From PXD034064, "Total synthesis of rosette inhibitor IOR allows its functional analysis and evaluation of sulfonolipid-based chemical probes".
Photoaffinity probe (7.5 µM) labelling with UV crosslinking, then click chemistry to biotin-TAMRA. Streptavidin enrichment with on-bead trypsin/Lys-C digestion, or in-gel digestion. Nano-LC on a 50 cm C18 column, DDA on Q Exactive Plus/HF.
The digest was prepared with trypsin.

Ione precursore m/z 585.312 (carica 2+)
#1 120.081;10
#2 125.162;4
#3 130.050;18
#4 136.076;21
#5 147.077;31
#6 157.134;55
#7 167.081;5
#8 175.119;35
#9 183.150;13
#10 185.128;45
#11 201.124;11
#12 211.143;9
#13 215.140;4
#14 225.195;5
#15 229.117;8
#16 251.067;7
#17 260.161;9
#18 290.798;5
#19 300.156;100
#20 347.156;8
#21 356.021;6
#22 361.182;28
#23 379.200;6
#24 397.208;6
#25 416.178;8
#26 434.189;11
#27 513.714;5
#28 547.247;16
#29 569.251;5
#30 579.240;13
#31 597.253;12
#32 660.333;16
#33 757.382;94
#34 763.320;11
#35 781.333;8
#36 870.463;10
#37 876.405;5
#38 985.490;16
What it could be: {"ALDLPLADADR": "99%"}
Molecular formula: C50H84N14O18 | Calculated monoisotopic mass: 1168.6088 Da | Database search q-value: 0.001 | Protein: DNA polymerase III subunit alpha (dnaE, A0A918UQR5) | Protein positions: 703-713
Annotated peaks:
  300.16 b3
  757.38 y7
  157.13 a2
  185.13 b2
  175.12 y1
  361.18 y3
  660.33 y6
  985.49 y9
  547.25 y5
  183.15 int(LP-CO)
  201.12 int(LD-CO)
  870.46 y8
  211.14 int(LP)
  229.12 int(LD)
  397.21 int(PLAD)
  379.20 y7++